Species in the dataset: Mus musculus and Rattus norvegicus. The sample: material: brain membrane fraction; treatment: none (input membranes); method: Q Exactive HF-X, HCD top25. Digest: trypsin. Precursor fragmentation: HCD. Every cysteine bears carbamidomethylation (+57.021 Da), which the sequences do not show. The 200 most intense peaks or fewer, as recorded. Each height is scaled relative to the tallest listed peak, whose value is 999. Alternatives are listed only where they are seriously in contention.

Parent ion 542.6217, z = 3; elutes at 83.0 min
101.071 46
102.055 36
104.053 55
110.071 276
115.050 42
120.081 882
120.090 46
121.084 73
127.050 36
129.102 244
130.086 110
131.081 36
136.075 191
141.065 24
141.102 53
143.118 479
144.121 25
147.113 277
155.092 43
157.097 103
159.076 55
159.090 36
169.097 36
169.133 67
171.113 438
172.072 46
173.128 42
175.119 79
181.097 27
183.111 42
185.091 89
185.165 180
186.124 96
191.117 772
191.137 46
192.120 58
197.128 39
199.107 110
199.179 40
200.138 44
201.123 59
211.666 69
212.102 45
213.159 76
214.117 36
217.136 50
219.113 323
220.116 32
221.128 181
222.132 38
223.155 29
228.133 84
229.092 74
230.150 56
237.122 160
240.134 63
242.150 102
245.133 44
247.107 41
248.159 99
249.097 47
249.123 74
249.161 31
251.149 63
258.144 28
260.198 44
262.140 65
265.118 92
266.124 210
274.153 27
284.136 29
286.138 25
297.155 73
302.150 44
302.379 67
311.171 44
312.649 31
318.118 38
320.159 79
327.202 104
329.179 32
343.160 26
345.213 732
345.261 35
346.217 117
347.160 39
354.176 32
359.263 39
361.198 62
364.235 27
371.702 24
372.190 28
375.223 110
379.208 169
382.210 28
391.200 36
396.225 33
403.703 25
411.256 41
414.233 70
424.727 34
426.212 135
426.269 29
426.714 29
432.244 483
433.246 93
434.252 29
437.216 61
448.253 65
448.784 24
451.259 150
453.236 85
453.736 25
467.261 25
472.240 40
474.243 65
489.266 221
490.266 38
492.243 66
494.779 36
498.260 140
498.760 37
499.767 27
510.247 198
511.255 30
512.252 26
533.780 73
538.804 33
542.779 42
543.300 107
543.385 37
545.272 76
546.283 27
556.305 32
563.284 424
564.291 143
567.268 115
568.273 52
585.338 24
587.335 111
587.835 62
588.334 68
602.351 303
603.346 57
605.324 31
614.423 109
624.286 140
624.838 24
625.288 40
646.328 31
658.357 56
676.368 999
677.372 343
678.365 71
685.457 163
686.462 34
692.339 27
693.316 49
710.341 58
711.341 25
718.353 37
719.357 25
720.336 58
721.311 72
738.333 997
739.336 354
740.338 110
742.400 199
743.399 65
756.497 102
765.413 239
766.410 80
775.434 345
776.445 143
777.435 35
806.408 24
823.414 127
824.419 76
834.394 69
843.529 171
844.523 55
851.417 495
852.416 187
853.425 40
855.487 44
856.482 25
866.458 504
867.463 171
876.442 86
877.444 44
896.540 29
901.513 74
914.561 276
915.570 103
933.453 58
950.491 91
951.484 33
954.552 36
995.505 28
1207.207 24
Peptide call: HQLMGGNLVIMSPTK (secure, 99%)
Formula: C70H120N20O20S2
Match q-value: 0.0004
Measured neutral mass: 1624.843 Da
Fragment assignments:
- 101.071: Q immonium
- 104.053: M immonium
- 110.071: H immonium
- 115.050: internal GG
- 129.102: y1-18
- 130.086: y1-17
- 147.113: y1
- 157.097: internal SP-28
- 171.113: internal PT-28
- 172.072: internal GN
- 181.097: internal PT-18
- 185.091: internal SP
- 185.165: internal LV-28
- 199.107: internal PT
- 200.138: internal NL-28
- 213.159: internal LV
- 217.136: internal LM-28
- 228.133: internal NL
- 229.092: internal GGN
- 230.150: y2-18
- 242.150: internal QL
- 245.133: internal LM
- 248.159: y2
- 249.097: b2-17
- 249.161: y2 isotope
- 266.124: b2
- 284.136: b5^2+
- 286.138: internal SPT
- 302.150: internal LMG
- 312.649: b6^2+
- 327.202: y3-18
- 345.213: y3
- 346.217: y3 isotope
- 361.198: b3-18
- 379.208: b3
- 414.233: y4-18
- 426.212: b8^2+
- 426.714: b8^2+ isotope
- 432.244: y4
- 433.246: y4 isotope
- 434.252: y4 2nd isotope
- 510.247: b4
- 511.255: b4 isotope
- 545.272: y5-18
- 546.283: y5-18 isotope
- 563.284: y5
- 564.291: y5 isotope
- 567.268: b5
- 568.273: b5 isotope
- 624.286: b6
- 625.288: b6 isotope
- 658.357: y6-18
- 676.368: y6
- 677.372: y6 isotope
- 678.365: y6 2nd isotope
- 721.311: b7-17
- 738.333: b7
- 739.336: b7 isotope
- 740.338: b7 2nd isotope
- 775.434: y7
- 776.445: y7 isotope
- 823.414: a8
- 824.419: a8 isotope
- 834.394: b8-17
- 851.417: b8
- 852.416: b8 isotope
- 853.425: b8 2nd isotope
- 933.453: b9-17
- 950.491: b9
- 951.484: b9 isotope
Probable co-eluting peptide: AFTYINLDK, 2+, precursor 542.79. Ions: b2 219.113, y2 262.140, b3 320.159, y3 375.223, y4 489.266, y5 602.351, b6 710.341, y6 765.413, y7 866.458